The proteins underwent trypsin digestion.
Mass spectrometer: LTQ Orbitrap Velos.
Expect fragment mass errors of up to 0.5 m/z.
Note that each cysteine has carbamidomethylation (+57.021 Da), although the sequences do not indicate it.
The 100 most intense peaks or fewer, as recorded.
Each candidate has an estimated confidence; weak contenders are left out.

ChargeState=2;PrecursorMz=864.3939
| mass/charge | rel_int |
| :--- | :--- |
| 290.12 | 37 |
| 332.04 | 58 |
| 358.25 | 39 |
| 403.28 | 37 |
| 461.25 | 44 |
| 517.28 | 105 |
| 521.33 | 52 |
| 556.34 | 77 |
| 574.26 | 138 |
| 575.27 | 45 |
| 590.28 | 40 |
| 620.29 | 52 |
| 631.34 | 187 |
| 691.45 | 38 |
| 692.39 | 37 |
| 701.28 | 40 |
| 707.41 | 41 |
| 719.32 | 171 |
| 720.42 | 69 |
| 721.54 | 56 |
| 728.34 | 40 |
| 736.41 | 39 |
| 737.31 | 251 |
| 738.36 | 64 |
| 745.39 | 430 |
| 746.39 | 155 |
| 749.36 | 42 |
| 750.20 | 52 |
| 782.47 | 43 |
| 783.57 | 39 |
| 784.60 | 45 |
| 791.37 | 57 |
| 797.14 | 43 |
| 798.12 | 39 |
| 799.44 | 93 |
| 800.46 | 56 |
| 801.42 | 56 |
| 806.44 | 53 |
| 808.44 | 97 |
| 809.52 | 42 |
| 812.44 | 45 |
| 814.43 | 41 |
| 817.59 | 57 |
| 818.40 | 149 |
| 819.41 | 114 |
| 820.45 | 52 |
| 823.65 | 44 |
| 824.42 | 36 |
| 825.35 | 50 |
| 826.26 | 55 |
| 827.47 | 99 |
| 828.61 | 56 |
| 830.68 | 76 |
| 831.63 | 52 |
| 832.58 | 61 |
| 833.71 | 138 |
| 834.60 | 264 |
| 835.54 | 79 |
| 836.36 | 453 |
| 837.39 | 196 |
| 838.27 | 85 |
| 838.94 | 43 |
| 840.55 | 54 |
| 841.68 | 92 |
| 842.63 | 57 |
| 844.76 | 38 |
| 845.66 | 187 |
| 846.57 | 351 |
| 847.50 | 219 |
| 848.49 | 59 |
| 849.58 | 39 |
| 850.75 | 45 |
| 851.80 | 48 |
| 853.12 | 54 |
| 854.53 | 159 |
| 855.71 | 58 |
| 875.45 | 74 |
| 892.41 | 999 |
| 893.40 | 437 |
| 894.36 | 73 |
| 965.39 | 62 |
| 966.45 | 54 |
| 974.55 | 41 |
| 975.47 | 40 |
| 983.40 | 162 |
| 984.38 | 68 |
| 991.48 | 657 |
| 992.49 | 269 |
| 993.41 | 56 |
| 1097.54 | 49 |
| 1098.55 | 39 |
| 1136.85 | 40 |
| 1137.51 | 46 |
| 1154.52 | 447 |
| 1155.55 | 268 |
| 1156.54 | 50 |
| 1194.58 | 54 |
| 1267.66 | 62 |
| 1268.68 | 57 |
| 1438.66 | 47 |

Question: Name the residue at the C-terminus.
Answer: Arginine [R].

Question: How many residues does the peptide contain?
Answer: 14 residues in total.

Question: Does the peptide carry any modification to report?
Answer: None.

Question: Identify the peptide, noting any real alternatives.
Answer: TDDELYVFNNNLDR (confidence 0.99)

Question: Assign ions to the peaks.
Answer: 892.41 y7 | 991.48 y8 | 836.36 b7 | 1154.52 y9 | 893.40 y7 isotope | 745.39 y6 | 992.49 y8 isotope | 1155.55 y9 isotope | 737.31 b6 | 837.39 b7 isotope | 631.34 y5 | 719.32 b6-H2O | 983.40 b8 | 746.39 y6 isotope | 818.40 b7-H2O | 574.26 b5 | 517.28 y4 | 875.45 y7-NH3 | 720.42 b6-H2O isotope | 984.38 b8 isotope | 738.36 b6 isotope | 1267.66 y10 | 965.39 b8-H2O | 332.04 b3 | 1268.68 y10 isotope | 1194.58 b10-NH3 | 1097.54 b9 | 1438.66 b12 | 1137.51 y9-NH3 | 575.27 b5 isotope | 461.25 b4 | 974.55 y8-NH3 | 728.34 y6-NH3 | 1098.55 b9 isotope | 290.12 y2 | 403.28 y3

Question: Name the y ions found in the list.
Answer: y2, y3, y4, y5, y6, y7, y8, y9 and y10.

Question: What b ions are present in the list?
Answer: b3, b4, b5, b6, b7, b8, b9 and b12.

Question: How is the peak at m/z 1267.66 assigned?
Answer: The peak at m/z 1267.66 comes from y10, that is, the last 10 residues (LYVFNNNLDR), charge 1+.